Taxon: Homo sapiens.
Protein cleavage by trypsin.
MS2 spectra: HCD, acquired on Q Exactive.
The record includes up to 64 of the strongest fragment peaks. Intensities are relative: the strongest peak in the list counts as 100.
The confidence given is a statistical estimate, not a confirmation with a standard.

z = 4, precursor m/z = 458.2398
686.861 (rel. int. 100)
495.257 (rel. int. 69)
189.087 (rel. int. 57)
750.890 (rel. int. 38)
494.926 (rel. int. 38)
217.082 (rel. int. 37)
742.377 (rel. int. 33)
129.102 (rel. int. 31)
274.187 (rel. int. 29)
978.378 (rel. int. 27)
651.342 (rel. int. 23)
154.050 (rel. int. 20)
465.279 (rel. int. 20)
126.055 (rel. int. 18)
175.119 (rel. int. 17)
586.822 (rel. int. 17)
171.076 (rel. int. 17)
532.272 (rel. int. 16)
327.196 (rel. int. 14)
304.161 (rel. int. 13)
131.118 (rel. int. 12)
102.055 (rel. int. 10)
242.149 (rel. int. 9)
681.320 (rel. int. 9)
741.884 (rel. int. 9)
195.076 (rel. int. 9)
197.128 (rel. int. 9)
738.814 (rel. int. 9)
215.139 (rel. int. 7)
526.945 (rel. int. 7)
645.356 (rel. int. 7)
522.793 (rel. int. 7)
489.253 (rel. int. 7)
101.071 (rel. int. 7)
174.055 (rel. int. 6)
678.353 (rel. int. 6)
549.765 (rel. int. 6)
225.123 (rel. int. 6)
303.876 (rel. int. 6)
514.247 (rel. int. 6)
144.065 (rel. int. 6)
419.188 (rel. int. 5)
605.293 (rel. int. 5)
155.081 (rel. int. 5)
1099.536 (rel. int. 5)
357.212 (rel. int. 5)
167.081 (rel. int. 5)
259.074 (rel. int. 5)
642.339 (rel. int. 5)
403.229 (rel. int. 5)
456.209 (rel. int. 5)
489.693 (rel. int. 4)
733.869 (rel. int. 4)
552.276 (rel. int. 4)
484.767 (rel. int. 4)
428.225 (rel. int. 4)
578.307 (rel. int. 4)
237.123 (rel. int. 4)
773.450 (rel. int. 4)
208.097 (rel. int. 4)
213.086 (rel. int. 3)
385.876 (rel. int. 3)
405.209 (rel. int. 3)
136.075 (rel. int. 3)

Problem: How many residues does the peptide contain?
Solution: 15 residues long.

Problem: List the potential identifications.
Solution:
1. SEIQAEQDRKIEEVR, 99%

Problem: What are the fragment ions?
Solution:
175.12: y1
274.19: y2
403.23: y3
532.27: y4
645.36: y5
773.45: y6
465.28: y7^2+
522.79: y8^2+
586.82: y9^2+
651.34: y10^2+
686.86: y11^2+
750.89: y12^2+
217.08: b2
578.31: y9-NH3^2+
642.34: y10-H2O^2+
678.35: y11-NH3^2+
741.88: y12-H2O^2+
742.38: y12-NH3^2+
189.09: a2
242.15: int(IQ)
101.07: imm Q
102.06: imm E

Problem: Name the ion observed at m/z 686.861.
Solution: m/z 686.861 represents y11^2+, namely the last 11 residues (AEQDRKIEEVR), charge 2+.

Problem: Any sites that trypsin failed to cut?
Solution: 2, on the C-terminal side of R9 and K10.

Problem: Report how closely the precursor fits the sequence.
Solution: The calculated m/z is 458.2393, so the error is +1.2 ppm.